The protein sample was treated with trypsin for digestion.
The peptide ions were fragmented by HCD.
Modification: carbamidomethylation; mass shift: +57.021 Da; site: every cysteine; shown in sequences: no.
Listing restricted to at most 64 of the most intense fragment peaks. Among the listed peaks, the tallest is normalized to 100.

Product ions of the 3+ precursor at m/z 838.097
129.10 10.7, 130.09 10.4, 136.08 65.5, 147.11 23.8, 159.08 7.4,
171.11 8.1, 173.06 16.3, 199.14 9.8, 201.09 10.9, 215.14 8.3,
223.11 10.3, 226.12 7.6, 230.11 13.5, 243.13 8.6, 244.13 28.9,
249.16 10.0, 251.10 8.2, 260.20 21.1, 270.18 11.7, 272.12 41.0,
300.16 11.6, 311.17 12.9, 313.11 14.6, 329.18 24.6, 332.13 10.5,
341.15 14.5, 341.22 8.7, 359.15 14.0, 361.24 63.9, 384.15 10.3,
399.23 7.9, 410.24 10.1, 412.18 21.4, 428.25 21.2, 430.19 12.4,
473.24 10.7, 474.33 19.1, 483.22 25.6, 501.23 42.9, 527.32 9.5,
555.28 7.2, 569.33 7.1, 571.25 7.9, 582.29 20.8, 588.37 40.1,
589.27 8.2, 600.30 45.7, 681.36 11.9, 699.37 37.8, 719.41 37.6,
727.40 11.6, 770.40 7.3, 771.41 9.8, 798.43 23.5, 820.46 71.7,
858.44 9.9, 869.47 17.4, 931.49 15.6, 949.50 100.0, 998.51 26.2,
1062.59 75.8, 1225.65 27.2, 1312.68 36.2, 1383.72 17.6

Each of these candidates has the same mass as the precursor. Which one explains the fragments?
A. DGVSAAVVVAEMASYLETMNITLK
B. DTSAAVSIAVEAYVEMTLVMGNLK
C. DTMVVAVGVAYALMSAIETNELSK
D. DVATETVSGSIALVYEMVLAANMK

It's A: DGVSAAVVVAEMASYLETMNITLK. Matched b and y ions: 22 for A, 3 for B, 1 for C and 1 for D.

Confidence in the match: confident, 99%
Fragment assignments: y1 +K at 147.11, y2 +L at 260.20, y3 +T at 361.24, y4 +I at 474.33, y5 +N at 588.37, y6 +M at 719.41, y7 +T at 820.46, y8 +E at 949.50, y9 +L at 1062.59, y10 +Y at 1225.65, y11 +S at 1312.68, y12 +A at 1383.72, b2 +DG at 173.06, b3 +V at 272.12, b4 +S at 359.15, b5 +A at 430.19, b6 +A at 501.23, b7 +V at 600.30, b8 +V at 699.37, b9 +V at 798.43, b10 +A at 869.47, b11 +E at 998.51, y1-H2O at 129.10, y1-NH3 at 130.09, y8-H2O at 931.49, b4-H2O at 341.15, b5-H2O at 412.18, b6-H2O at 483.22, b7-H2O at 582.29, b8-H2O at 681.36, a3 at 244.13, a6 at 473.24, SA internal at 159.08, AV internal at 171.11, VV internal at 199.14, AE internal at 201.09, IT internal at 215.14, SY-CO internal at 223.11, SAA internal at 230.11, LE internal at 243.13, SY internal at 251.10, AVV internal at 270.18, VAE internal at 300.16, NIT-H2O internal at 311.17, NIT internal at 329.18, AEM internal at 332.13, AAVV internal at 341.22, VVAE internal at 399.23, Y immonium at 136.08